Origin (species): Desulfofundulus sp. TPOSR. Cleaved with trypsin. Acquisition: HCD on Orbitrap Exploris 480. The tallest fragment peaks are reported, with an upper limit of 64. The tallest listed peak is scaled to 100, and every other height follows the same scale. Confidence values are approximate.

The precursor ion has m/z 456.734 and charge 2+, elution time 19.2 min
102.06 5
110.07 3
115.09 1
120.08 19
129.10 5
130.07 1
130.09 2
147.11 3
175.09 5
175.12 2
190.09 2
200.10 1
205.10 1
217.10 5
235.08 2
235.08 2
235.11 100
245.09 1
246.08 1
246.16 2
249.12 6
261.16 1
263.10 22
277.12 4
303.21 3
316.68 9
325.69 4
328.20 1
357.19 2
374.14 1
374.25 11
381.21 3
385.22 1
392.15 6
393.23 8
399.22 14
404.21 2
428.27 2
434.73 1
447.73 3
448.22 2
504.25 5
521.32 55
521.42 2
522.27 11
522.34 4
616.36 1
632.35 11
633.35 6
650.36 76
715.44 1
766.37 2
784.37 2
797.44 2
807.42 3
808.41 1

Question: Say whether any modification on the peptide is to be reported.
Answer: No, there is none to report.

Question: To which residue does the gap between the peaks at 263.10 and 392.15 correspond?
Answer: The residue mass of glutamate (E) is 129.04, which matches the gap of 129.05.

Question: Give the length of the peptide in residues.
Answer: 7 amino acid residues.

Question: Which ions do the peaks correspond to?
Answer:
- y1, 147.11
- y2, 303.21
- y3, 374.25
- y4, 521.32
- y4(2+), 261.16
- y5, 650.36
- y5(2+), 325.69
- y6, 797.44
- y6(2+), 399.22
- b2, 263.10
- b3, 392.15
- y1-H2O, 129.10
- y1-NH3, 130.09
- y5-H2O, 632.35
- y5-NH3, 633.35
- y5-H2O(2+), 316.68
- b2-H2O, 245.09
- b3-H2O, 374.14
- a2, 235.11
- prec-H2O(2+), 447.73
- prec-NH3(2+), 448.22
- internal-FE-CO, 249.12
- internal-FE, 277.12
- imm E, 102.06
- imm F, 120.08

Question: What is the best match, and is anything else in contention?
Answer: DFEFARK
Match probability: 99%
Could also be: none in contention

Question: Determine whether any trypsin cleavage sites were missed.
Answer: After R6; 1 in total.

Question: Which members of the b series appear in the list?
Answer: b2 and b3.

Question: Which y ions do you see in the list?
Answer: y1, y2, y3, y4, y5 and y6.